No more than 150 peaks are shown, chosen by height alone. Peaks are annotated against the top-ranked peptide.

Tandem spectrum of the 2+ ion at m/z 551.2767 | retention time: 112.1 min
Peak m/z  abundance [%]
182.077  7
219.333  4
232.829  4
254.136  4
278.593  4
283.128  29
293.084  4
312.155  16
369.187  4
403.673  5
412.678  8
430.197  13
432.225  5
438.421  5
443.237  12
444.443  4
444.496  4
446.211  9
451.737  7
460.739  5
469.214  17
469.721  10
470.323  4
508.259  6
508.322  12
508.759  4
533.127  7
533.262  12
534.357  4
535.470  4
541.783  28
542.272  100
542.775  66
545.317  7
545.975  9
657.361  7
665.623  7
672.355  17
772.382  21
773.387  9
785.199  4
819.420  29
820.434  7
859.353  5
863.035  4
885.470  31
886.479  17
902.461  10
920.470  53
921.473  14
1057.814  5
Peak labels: p-18^2+ 542.272, p-18^2+ 13C 542.775, b8 920.470, y7 885.470, y2 283.128, b7 819.420, y6 772.382, b6 672.355, y7 13C 886.479, b3-18 312.155, b8 13C 921.473, y3 430.197, y7^2+ 443.237, b8-18 902.461, y6 13C 773.387, y5 657.361, b8-18^2+ 451.737, b8^2+ 460.739
Potential peptides:
- DTLDKVFTY (confidence 0.99)
PTMs: none | Chemical formula: C51H76N10O17 | Mass error: -0.1 ppm | Share of listed intensity explained: 67% | Bond coverage: 6 of 8 | From protein: Fatty acid CoA ligase Acsl3 (ACSL3, O95573) | Residues: 86-94 | Species: Homo sapiens

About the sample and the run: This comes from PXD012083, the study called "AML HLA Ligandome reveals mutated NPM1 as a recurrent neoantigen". The biological source of the sample is Homo sapiens. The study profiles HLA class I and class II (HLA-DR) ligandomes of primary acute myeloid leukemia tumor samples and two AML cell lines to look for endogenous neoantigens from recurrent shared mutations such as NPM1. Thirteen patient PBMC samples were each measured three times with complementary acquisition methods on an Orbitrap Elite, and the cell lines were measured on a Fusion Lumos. Conditions of this sample: material: peripheral blood mononuclear cells; clinical group: acute myeloid leukemia; extract: HLA-bound peptides (immunoprecipitation). Take into account that no protease digestion was applied to these peptides. The fragments were produced by CID.